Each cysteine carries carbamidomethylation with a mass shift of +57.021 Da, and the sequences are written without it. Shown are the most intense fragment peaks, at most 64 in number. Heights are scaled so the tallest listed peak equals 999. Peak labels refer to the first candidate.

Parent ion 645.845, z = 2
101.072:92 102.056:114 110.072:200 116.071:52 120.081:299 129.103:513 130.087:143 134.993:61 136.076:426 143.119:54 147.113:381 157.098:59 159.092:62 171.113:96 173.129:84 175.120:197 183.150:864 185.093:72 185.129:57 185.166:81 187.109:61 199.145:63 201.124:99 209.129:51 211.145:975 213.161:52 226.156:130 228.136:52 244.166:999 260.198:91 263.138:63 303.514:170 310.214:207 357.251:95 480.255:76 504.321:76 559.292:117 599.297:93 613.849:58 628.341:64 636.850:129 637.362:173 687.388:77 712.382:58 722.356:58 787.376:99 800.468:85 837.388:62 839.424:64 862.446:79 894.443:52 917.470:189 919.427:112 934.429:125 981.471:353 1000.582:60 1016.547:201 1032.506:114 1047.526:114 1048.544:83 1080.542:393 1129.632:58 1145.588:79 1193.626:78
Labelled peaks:
244.166,y2
211.145,b2
183.150,a2
129.103,y1-H2O
1080.542,y9
147.113,y1
981.471,y8
120.081,imm F
310.214,b3
1016.547,y9-CH4SO
917.470,y8-CH4SO
130.087,y1-NH3
226.156,y2-H2O
934.429,b8
102.056,imm E
1047.526,b9
787.376,b7
357.251,y3
185.166,LV-CO internal
1193.626,y10
504.321,y4
187.109,VS internal
613.849,precursor-CH4SO 2+
1129.632,y10-CH4SO
213.161,LV internal
894.443,y7
Sequences that fit:
1) PLVSM[Oxidation]NEFLPK (confidence 99%)
Modified residues: oxidation on M5
Calculated mass: 1289.6690 Da
Bond coverage: 8 of 10
Protein match: Class II fructose-1,6-bisphosphate aldolase (fba, A0ABT6TRJ3)
Neutral mass: 1289.675 Da

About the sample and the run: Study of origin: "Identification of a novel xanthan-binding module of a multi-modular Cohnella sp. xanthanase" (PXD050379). This one is from Cohnella sp. Culture supernatants in LDS buffer, short NuPAGE run, in-gel trypsin digestion; nanoLC C18 110 min gradient on Q Exactive HF-X, positive DDA HCD; MaxQuant LFQ. Experimental condition: strain: 56 VKM B-36720; genome: JAZDQE000000000; material: culture supernatant (secretome); extract: in-gel tryptic digest. Peptides were produced with trypsin as the protease. How were the ions fragmented? By HCD.